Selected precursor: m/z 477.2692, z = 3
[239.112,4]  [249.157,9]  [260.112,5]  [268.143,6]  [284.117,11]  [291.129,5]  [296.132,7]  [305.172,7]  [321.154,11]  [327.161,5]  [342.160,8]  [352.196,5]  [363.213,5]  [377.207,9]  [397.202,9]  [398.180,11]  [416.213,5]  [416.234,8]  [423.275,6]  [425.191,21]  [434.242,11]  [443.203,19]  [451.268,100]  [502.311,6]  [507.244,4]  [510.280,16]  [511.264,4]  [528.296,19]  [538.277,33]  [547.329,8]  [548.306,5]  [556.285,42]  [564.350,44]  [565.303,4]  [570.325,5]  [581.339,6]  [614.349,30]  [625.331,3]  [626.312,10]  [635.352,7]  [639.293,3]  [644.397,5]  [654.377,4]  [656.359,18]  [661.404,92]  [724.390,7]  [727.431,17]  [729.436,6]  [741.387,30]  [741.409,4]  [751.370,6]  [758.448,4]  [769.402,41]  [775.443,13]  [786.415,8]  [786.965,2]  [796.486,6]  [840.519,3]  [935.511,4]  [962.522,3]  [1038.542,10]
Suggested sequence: FGHTLVNPLLYR
Confidence: very strong, 99%
Mods: none
Precursor mass error: -1.4 ppm
Explained intensity: 59%
Bonds covered: 7 of 11
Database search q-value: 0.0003
Protein match: Peroxidasin homolog (PXDN, Q92626)
Protein positions: 1072-1083
Protein's organism: Homo sapiens
Ions assigned: HT internal at 239.112, y2-17 at 321.154, b3 at 342.160, HTL internal at 352.196, b4-18 at 425.191, y3-17 at 434.242, b4 at 443.203, y3 at 451.268, a5 at 528.296, b5-18 at 538.277, y4-17 at 547.329, b5 at 556.285, y4 at 564.350, y5 at 661.404, a7 at 741.409, b7 at 769.402, y6 at 775.443, b9-17 at 962.522

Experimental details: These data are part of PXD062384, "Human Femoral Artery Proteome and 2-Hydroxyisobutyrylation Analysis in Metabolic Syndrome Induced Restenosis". Sample: Homo sapiens. Proteolysis was carried out with trypsin. Note that the instrument was timsTOF Pro. Where isotope peaks gave a fragment's charge, it was converted to its singly charged m/z.